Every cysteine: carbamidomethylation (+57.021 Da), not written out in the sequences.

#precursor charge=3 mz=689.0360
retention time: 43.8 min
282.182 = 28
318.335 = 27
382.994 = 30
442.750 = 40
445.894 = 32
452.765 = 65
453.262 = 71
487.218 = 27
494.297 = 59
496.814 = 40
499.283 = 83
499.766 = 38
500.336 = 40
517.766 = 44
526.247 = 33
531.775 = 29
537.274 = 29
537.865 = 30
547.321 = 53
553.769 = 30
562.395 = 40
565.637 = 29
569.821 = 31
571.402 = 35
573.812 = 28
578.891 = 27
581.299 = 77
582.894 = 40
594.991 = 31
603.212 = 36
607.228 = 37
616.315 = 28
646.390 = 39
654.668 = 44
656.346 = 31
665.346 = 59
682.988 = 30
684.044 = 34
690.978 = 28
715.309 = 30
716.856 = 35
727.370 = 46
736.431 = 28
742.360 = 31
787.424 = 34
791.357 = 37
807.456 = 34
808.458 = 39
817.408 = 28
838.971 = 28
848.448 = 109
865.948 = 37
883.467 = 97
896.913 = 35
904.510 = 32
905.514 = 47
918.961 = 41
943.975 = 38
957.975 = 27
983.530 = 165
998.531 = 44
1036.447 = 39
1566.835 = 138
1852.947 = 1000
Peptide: VISAQLDRDYPALEALYK
Reliability: 0.99
Not ruled out: none
Molecular formula: C94H149N23O29; Theoretical neutral mass: 2064.0892 Da; Mass error: -1.4 ppm; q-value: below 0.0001; From protein: N-acyl-L-amino acid amidohydrolase (CCNA_02900, A0A0H3CBR1); Precursor neutral mass: 2064.086 Da; Order not shown by the fragments: A4-Q5, D7-D9, L13-E14, A15-K18
Peak assignments: 282.18 -> b3-H2O, 452.77 -> y8++, 494.30 -> y4, 499.28 -> b5, 499.77 -> b9++, 581.30 -> b10++, 656.35 -> b12-H2O++, 665.35 -> b12++, 727.37 -> y12++, 736.43 -> y6, 807.46 -> y7, 883.47 -> y15++, 904.51 -> y8, 983.53 -> y17++, 998.53 -> b9, 1566.84 -> y13, 1852.95 -> y16

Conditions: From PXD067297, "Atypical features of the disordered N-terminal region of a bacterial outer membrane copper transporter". Species of origin: Caulobacter vibrioides NA1000. Recorded for this sample: strain: NA1000; medium: PYE. Digestion of the proteins employed trypsin. The instrument in this experiment was timsTOF Pro.